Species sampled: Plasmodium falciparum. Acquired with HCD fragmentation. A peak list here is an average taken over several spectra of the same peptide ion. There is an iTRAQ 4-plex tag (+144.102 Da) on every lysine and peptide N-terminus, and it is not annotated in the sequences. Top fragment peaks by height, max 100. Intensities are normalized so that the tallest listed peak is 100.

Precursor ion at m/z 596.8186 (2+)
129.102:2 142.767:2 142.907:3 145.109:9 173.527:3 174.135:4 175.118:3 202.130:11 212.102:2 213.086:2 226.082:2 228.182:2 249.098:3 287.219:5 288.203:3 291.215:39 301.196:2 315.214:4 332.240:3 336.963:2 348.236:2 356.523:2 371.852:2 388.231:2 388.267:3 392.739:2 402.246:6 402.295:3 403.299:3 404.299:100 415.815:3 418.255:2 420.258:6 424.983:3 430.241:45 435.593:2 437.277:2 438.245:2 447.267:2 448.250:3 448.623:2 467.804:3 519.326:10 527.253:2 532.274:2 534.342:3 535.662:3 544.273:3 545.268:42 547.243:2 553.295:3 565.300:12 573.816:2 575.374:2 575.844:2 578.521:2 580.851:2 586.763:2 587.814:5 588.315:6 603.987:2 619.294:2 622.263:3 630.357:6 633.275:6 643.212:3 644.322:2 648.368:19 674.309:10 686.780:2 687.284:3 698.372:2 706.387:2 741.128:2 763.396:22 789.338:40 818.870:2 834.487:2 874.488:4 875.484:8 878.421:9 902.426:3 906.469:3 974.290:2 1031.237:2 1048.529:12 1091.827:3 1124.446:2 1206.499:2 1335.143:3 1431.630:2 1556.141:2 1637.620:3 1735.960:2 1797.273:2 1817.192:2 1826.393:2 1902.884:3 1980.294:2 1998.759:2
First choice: GIDDEDLK
Conf.: near certain, 99%
PTMs: only the fixed ones; Molecular formula: C45[13C]6H85N11[15N]2O19; Intensity explained: 64%; Backbone bonds with an ion: 7 of 7
Fragment ions:
145.109  intact tag
174.135  a1
202.130  b1
287.219  a2
291.215  y1
315.214  b2
402.246  a3
404.299  y2
430.241  b3
519.326  y3
527.253  b4-H2O
545.268  b4
587.814  precursor-H2O^2
588.315  precursor-H2O^2 isotope
630.357  y4-H2O
648.368  y4
674.309  b5
763.396  y5
789.338  b6
878.421  y6
902.426  b7